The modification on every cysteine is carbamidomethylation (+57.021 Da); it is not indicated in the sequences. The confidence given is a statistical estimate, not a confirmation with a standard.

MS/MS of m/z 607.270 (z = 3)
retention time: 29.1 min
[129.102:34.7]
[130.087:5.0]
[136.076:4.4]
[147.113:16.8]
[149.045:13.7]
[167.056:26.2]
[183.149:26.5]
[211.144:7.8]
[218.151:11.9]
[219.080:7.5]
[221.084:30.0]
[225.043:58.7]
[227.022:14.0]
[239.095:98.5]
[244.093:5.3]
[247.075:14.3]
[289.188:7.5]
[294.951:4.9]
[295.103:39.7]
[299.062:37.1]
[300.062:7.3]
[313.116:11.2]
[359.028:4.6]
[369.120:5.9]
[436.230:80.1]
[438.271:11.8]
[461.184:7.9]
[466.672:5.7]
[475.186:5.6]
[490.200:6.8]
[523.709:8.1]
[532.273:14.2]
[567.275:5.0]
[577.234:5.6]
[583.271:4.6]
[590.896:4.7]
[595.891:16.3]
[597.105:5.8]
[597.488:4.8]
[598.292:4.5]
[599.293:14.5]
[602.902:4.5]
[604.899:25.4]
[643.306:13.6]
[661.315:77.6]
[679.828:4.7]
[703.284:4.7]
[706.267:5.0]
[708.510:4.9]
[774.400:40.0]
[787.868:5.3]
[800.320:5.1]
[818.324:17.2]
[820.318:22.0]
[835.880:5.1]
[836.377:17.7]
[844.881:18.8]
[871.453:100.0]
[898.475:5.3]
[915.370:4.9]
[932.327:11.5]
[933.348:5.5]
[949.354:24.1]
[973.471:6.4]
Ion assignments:
y1 +K	147.11
y2 +A	218.15
y3 +A	289.19
y5 +NE	532.27
y6 +E	661.32
y7 +I	774.40
y8 +P	871.45
y8++	436.23
y15++	844.88
b2 +MD	247.08
b4 +DK	490.20
b5 +S	577.23
b6 +E	706.27
b7 +N	820.32
b8 +E	949.35
b8++	475.19
b9++ +P	523.71
y1-H2O	129.10
y1-NH3	130.09
y6-H2O	643.31
y15-H2O++	835.88
y15-NH3++	836.38
b8-NH3	932.33
b8-NH3++	466.67
a2	219.08
PI-CO internal	183.15
PI internal	211.14
EN internal	244.09
PIENE internal	583.27
Leading candidate: MDDKSENEPIENEAAK (confidence 0.99)
Modifications: none; Molecular formula: C73H118N20O32S; Calculated monoisotopic mass: 1818.7942 Da; Share of listed intensity explained: 53%; Backbone bonds with an ion: 13 of 15; Protein match: Succinate--CoA ligase [GDP-forming] subunit beta, mitochondrial (SUCLG2, Q96I99); Position in protein: 276-291; Neutral mass: 1818.788 Da; Order not shown by the fragments: D3-K4, N12-E13

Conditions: Origin (species): Homo sapiens. Precursor fragmentation: HCD.